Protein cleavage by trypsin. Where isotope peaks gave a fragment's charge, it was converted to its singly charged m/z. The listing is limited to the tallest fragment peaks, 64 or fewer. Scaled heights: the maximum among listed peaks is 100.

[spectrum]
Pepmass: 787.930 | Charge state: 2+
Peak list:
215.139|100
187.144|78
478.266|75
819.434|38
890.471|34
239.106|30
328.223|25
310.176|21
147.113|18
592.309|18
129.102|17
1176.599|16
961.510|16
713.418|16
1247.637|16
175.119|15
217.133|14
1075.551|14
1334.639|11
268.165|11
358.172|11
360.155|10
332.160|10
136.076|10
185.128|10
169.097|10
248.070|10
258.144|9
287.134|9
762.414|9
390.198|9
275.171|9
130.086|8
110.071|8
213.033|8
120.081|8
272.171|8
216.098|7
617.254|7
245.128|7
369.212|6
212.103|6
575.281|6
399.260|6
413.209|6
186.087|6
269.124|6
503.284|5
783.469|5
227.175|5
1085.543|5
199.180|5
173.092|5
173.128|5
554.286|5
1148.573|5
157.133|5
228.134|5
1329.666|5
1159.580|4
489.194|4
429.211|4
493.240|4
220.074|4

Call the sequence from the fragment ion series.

The neutral mass is 1573.845 Da for the 2+ precursor at m/z 787.930.

y series (read from the C-terminus; start 19.018, water plus a proton):
y1 147.113: +128.095 = K
y2 310.176: +163.063 = Y
y4 478.266: +168.090 = maybe A + P; order not shown
y5 592.309: +114.043 = N
y7 762.414: +170.105 = maybe A + V, or G + L/I; order not shown
y8 819.434: +57.020 = G
y9 890.471: +71.037 = A
y10 961.510: +71.039 = A
y11 1075.551: +114.041 = N
y12 1176.599: +101.048 = T
y13 1247.637: +71.038 = A
The whole peptide (MH+) lies 327.22 above the last y ion, matching a gap of unknown composition

b ions, from the N-terminus, starting at a proton (1.007):
b2 215.139: +214.132 = maybe L/I + T; order not shown
b3 328.223: +113.084 = L/I
b4 399.260: +71.037 = A

Putting the steps together: [214.132 Da]LATNAAG[170.105 Da]N[168.090 Da]YK. This is not a full sequence. L = Leu or Ile.

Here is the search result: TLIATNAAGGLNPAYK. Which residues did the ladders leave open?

214.132 Da is TL, whose residues add up to 214.132.
170.105 Da is GL, whose residues add up to 170.106.
168.090 Da is PA, whose residues add up to 168.090.
Total: 1573.846 Da calculated, 1573.845 Da from the precursor.

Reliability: 0.99
Annotation:
129.102	y1-H2O
130.086	y1-NH3
136.076	imm. Y
147.113	y1
157.133	internal IA-CO
169.097	internal PA
173.092	internal AT
185.128	internal IA
186.087	internal NA
187.144	a2
199.180	internal LI-CO
212.103	internal NP
215.139	b2
216.098	internal TN
227.175	internal LI
228.134	internal LN
269.124	internal ATN-H2O
287.134	internal ATN
310.176	y2
328.223	b3
332.160	internal PAY
358.172	internal ATNA
399.260	b4
478.266	y4
575.281	y5-NH3
592.309	y5
762.414	y7
819.434	y8
890.471	y9
961.510	y10
1075.551	y11
1159.580	y12-NH3
1176.599	y12
1247.637	y13